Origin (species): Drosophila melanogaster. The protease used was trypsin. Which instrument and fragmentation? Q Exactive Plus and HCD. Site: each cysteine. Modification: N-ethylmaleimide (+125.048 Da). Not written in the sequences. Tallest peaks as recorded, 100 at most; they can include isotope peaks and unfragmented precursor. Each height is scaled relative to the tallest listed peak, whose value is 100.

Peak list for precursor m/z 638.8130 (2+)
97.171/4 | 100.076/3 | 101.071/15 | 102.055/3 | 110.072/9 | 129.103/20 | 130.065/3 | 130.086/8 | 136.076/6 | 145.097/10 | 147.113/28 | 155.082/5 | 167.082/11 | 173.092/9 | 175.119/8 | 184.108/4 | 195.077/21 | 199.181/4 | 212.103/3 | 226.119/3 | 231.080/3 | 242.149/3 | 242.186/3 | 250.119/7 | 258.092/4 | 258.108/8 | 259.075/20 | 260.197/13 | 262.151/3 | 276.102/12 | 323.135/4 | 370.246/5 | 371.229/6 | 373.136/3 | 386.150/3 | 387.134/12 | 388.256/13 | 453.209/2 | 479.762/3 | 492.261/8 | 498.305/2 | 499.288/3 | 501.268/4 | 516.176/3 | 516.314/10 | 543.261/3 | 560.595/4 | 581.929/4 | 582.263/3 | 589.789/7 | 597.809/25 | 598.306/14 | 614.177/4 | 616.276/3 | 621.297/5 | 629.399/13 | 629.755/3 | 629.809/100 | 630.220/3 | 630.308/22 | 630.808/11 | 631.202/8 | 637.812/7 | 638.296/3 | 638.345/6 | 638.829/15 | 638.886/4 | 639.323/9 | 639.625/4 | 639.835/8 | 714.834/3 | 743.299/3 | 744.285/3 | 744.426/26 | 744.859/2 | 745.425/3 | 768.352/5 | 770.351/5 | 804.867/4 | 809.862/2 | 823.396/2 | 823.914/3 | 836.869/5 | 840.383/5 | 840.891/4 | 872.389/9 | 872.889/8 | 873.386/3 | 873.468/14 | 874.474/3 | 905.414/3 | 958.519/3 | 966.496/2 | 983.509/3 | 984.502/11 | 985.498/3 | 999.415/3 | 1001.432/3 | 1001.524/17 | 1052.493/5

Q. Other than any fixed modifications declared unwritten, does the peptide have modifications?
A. Affirmative: oxidation on M2.

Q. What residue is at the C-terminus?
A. Lysine, symbol K.

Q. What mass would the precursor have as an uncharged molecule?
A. 1275.611 Da, where the mass equals 2 times (m/z − 1.00728).

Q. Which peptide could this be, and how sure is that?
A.
* QM(ox)QEDLQQLK (firm, 99%)

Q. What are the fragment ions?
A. 629.81 is prec-H2O++ | 147.11 is y1 | 744.43 is y6 | 630.31 is prec-H2O++ iso1 | 259.08 is b2-NH3 | 129.10 is y1-H2O | 1001.52 is y8 | 101.07 is a1 | 873.47 is y7 | 629.40 is y5 | 388.26 is y3 | 260.20 is y2 | 387.13 is b3-NH3 | 276.10 is b2 | 630.81 is prec-H2O++ iso2 | 984.50 is y8-NH3 | 516.31 is y4 | 631.20 is b5-NH3 | 258.11 is internal QE | 492.26 is y8-H2O++ | 130.09 is y1-NH3 | 371.23 is y3-NH3 | 370.25 is y3-H2O | 501.27 is y8++ | 258.09 is b2-H2O | 212.10 is b2-CH4SO | 386.15 is b3-H2O | 499.29 is y4-NH3 | 985.50 is y8-NH3 iso1 | 242.15 is internal LQ | 373.14 is internal QED | 516.18 is b4-NH3 | 630.22 is b5-H2O | 874.47 is y7 iso1 | 745.43 is y6 iso1 | 242.19 is y2-H2O | 999.42 is b8-H2O | 743.30 is b6-H2O | 102.06 is imm. E | 744.29 is b6-NH3 | 983.51 is y8-H2O | 498.31 is y4-H2O